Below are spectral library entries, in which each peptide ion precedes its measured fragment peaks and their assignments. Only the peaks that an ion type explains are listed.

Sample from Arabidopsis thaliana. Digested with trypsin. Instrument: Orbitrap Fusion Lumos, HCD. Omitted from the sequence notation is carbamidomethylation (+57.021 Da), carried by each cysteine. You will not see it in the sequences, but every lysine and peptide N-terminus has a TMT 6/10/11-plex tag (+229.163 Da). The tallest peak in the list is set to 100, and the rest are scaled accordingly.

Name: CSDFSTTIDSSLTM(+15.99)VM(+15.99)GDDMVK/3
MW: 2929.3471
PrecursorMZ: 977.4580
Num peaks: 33
120.081 10 immonium F
215.139 7 internal-TI
230.170 40 cleaved tag
249.091 11 internal-TM(+15.99)
330.147 7 internal-TM(+15.99)V-H2O
330.167 7 internal-TID
348.159 8 internal-TM(+15.99)V
376.276 100 y1
475.345 34 y2
592.261 49 b3
606.386 43 y3
721.414 37 y4
739.330 35 b4
826.363 33 b5
836.441 12 y5
875.454 7 y6-H2O
893.462 73 y6
909.397 19 b6-H2O
927.409 36 b6
1010.447 43 b7-H2O
1028.457 54 b7
1040.497 25 y7
1075.568 28 y8-CH4SO
1113.544 7 a8
1123.534 10 b8-H2O
1139.561 11 y8
1141.545 29 b8
1222.610 7 y9-CH4SO
1256.569 48 b9
1323.643 7 y10-CH4SO
1343.599 17 b10
1412.620 23 b11-H2O
1430.634 15 b11
How sure: 99%

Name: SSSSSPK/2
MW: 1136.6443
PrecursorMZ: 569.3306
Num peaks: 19
230.170 100 cleaved tag
289.208 13 a1
317.203 31 b1
376.240 11 a2
376.277 16 y1
404.235 18 b2
463.274 5 a3
473.330 90 y2
491.268 20 b3
550.305 7 a4
560.324 31 p-H2O²⁺
560.364 11 y3
578.300 28 b4
637.337 18 a5
647.322 11 b5-H2O
647.394 21 y4
665.332 55 b5
734.427 22 y5
821.459 32 y6
How sure: 99%

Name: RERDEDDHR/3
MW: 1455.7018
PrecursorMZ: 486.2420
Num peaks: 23
110.071 20 immonium H
112.087 7 immonium R-NH3
157.108 4 y1-H2O
158.092 10 y1-NH3
175.119 63 y1
230.171 15 cleaved tag
294.168 10 y2-H2O
312.178 100 y2
336.213 7 b3²⁺
385.213 12 b4-NH3²⁺
386.270 4 b1
393.725 7 b4²⁺
427.206 4 y3
458.247 7 b5²⁺
480.237 5 p-H2O³⁺
480.568 17 p-NH3³⁺
506.755 4 b6-H2O²⁺
507.248 20 b6-NH3²⁺
515.761 30 b6²⁺
564.269 5 b7-H2O²⁺
564.762 50 b7-NH3²⁺
573.275 45 b7²⁺
641.801 5 b8²⁺
How sure: 99%

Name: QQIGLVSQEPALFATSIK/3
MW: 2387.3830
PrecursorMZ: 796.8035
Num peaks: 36
120.081 12 immonium F
141.102 10 internal-PA-CO
169.097 31 internal-PA
216.098 18 internal-SQ
230.170 31 cleaved tag
258.108 8 internal-QE
282.181 26 internal-PAL
345.141 17 internal-SQE
358.229 7 b1
376.276 100 y1
486.287 21 b2
489.360 46 y2
571.376 6 a3
576.392 44 y3
599.372 26 b3
656.393 40 b4
677.440 59 y4
730.467 9 y5-H2O
741.482 8 a5
748.477 53 y5
769.478 88 b5
840.551 6 a6
868.545 99 b6
877.534 13 y6-H2O
895.545 57 y6
937.569 7 b7-H2O
955.578 23 b7
1008.630 15 y7
1065.622 10 b8-H2O
1083.636 27 b8
1158.707 6 y9-H2O
1176.718 32 y9
1184.684 9 a9
1195.661 5 b9-NH3
1212.678 76 b9
1380.763 10 b11
How sure: 99%